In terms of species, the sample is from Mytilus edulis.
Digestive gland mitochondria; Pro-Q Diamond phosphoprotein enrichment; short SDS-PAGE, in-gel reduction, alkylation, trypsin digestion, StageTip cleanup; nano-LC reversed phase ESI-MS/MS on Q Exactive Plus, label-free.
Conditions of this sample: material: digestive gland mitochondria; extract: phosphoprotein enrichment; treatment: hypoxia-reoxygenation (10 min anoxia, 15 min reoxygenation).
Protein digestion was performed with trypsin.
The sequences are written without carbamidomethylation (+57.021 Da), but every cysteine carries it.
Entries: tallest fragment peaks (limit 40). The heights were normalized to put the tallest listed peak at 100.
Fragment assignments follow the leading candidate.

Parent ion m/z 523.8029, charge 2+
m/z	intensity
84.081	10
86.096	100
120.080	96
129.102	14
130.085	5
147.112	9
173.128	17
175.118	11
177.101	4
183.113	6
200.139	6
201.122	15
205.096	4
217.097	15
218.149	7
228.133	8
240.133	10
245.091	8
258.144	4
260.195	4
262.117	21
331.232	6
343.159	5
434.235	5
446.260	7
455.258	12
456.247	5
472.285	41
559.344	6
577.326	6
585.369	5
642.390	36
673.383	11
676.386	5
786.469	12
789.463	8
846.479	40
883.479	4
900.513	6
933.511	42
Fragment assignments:
L/I immonium	86.10
F immonium	120.08
a2	173.13
y1	175.12
GF-CO internal	177.10
b2-H2O	183.11
b2	201.12
GF internal	205.10
b3-H2O	240.13
b3	258.14
GFG internal	262.12
y4-NH3	455.26
y4	472.29
y5	585.37
y6	642.39
y7	789.46
y8	846.48
y9	933.51
Match: ISGFGLPSLR (0.99)
Chemical formula: C48H79N13O13 | Monoisotopic mass: 1045.5920 Da | Backbone bonds with an ion: 7 of 9 | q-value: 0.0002 | Organism: Mytilus edulis | Order not fixed by the main ion series: P7-L9